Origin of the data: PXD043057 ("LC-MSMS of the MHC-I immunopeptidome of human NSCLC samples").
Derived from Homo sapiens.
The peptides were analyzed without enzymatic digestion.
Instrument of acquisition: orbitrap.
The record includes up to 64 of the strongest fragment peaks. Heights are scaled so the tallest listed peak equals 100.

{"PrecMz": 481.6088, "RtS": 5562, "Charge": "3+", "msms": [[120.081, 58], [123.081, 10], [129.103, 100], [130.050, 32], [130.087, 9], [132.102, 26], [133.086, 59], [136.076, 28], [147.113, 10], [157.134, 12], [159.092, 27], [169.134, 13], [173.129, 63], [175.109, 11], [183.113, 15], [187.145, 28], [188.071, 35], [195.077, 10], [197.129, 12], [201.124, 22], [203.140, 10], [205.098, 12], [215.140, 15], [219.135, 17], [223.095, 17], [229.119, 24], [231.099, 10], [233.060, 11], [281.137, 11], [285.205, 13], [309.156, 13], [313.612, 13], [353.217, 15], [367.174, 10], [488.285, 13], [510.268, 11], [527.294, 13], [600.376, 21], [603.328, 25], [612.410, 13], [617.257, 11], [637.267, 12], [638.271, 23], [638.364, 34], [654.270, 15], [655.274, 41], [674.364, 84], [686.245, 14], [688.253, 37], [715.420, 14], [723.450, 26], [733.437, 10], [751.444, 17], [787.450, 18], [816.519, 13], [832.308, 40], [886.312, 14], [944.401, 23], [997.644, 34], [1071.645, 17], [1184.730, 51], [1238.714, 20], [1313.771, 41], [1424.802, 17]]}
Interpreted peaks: y1+ +W at 205.098, y4+ +ERL at 603.328, y5+ +A at 674.364, y6+ +L at 787.450, y8+ +RK at 1071.645, y9+ +I at 1184.730, y10+ +E at 1313.771, b10+ at 1238.714, b4-H2O+ at 510.268, b5-H2O+ at 638.364, b6-H2O+ at 751.444, a2+ at 231.099, immonium W at 159.092
Candidate: EEIRKLAERLW - almost certain
Modifications: none; Elemental formula: C65H107N19O18; Calculated mass: 1441.8041 Da; Error: +0.3 ppm; Intensity explained: 25%; Protein: Stalled ribosome sensor GCN1 (GCN1, Q92616); Organism: Homo sapiens; Precursor neutral mass: 1441.805 Da; Order not shown by the fragments: R4-K5, E8-L10